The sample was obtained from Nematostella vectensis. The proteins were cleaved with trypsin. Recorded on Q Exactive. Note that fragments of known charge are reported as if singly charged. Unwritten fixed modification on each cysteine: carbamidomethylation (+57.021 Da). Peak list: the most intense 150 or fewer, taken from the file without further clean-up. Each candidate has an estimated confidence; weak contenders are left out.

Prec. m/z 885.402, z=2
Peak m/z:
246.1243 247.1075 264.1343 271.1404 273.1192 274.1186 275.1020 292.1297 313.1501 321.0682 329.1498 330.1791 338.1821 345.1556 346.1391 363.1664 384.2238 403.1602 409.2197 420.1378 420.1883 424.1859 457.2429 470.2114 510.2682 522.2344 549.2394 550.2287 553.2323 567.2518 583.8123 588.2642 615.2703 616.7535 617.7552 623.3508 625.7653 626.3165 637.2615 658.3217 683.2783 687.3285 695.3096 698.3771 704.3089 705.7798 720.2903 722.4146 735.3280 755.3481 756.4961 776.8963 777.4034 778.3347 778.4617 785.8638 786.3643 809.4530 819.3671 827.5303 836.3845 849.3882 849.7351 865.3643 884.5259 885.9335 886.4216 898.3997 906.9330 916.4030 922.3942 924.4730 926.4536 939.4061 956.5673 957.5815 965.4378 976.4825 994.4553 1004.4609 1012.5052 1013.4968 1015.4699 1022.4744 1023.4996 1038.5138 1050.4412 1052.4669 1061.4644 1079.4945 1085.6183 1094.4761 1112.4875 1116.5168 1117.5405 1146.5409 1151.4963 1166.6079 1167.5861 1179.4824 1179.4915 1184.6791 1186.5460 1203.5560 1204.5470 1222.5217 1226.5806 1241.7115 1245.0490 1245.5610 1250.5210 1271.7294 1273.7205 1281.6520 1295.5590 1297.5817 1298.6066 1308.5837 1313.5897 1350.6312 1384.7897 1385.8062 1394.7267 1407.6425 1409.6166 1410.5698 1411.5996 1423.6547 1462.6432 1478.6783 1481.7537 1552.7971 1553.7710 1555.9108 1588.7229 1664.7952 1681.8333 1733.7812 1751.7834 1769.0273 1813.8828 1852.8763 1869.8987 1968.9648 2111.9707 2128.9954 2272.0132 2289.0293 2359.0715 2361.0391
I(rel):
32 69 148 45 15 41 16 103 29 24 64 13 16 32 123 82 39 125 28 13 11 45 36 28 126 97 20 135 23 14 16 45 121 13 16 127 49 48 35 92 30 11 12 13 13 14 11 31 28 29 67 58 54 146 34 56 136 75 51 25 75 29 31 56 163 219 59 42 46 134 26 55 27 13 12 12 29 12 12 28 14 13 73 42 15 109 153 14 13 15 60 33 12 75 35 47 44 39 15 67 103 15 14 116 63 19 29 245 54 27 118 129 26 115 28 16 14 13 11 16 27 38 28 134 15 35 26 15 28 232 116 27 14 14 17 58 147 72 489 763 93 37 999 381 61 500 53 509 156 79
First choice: QYAGFSTVEESNKFY (confidence 99%)
Modified residues: none | Cleavages seen: 11 of 14 | Measured neutral mass: 1768.789 Da | Cleavage: one end was not made by the enzyme
Annotation: 264.1343 = a2, 274.1186 = b2-H2O, 275.1020 = b2-NH3, 292.1297 = b2, 329.1498 = y2, 330.1791 = int. SNK, 345.1556 = b3-H2O, 346.1391 = b3-NH3, 363.1664 = b3, 403.1602 = b4-NH3, 420.1883 = b4, 457.2429 = y3, 549.2394 = b5-H2O, 550.2287 = b5-NH3, 567.2518 = b5, 637.2615 = b6-NH3, 658.3217 = y5, 695.3096 = y12-H2O 2+, 785.8638 = b14-H2O 2+, 786.3643 = b14-NH3 2+, 836.3845 = b8-H2O, 898.3997 = y7-H2O, 916.4030 = y7, 965.4378 = b9-H2O, 1015.4699 = y8, 1094.4761 = b10-H2O, 1112.4875 = b10, 1116.5168 = y9, 1203.5560 = y10, 1295.5590 = b12-H2O, 1350.6312 = y11, 1407.6425 = y12, 1423.6547 = b13-H2O, 1478.6783 = y13, 1588.7229 = b14